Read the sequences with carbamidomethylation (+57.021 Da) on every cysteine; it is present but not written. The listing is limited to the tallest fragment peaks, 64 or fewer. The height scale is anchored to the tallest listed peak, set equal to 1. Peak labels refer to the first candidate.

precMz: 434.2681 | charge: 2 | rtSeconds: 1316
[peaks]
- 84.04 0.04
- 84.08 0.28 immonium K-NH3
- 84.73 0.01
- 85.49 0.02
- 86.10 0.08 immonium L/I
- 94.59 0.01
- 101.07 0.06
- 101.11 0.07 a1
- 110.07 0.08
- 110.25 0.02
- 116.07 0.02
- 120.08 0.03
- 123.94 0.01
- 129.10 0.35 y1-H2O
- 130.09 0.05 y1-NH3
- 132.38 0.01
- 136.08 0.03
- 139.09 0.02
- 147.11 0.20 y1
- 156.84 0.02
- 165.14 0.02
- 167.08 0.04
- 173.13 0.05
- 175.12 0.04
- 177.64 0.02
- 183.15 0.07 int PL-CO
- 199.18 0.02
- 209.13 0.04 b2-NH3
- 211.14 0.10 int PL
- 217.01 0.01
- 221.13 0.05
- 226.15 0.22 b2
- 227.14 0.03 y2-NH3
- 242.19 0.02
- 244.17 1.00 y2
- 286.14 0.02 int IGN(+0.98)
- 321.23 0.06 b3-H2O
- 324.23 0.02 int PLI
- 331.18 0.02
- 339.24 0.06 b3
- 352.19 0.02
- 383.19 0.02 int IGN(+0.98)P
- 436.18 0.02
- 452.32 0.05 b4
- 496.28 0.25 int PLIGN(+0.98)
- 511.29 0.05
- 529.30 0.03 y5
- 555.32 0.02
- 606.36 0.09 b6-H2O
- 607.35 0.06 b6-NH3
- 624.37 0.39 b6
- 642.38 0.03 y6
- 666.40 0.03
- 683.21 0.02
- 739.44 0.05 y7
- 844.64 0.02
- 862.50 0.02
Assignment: KPLIGN(+0.98)PK (0.99)
PTMs: deamidation on N6
Elemental formula: C40H70N10O11
Calculated monoisotopic mass: 866.5226 Da
Precursor mass error: -1.0 ppm
Bonds covered: 6 of 7
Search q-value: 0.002
Residues the ladder does not order: G5-N6

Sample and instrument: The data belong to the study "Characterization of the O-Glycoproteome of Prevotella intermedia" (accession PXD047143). The sample under study is from Prevotella intermedia ATCC 25611 = DSM 20706. Sample details: strain: ATCC 25611. Proteins were subjected to digestion with trypsin. The peptides were measured on Orbitrap Fusion Lumos.